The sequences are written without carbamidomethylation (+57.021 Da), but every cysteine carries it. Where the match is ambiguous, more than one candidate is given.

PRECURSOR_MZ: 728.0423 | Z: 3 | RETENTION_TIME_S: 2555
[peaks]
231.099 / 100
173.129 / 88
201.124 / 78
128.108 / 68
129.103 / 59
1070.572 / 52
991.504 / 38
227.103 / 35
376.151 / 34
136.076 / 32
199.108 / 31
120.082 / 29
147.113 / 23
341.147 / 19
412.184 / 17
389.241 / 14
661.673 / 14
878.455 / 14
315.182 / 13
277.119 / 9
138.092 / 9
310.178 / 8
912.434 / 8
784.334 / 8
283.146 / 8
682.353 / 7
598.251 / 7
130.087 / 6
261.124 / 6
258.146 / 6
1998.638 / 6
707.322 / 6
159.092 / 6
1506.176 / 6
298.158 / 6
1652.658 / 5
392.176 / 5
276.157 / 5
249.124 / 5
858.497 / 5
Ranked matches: {"VTPEN(deam)AGQWKPDELQVLEK": "weak", "VTPENAGQ(deam)WKPDELQVLEK": "very weak"}
Taxon: Homo sapiens; Measured neutral mass: 2181.105 Da
Ion assignments, taking the likeliest candidate: 129.103 y1-H2O, 130.087 y1-NH3, 147.113 y1, 159.092 W immonium, 173.129 a2, 201.124 b2, 258.146 y2-H2O, 276.157 y2, 389.241 y3, 598.251 int PEN(deam)AGQ, 858.497 y7, 878.455 y15++, 991.504 y17++, 1070.572 y9

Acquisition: The biological material was derived from Homo sapiens. Protease: trypsin. Fragment ions were generated by HCD.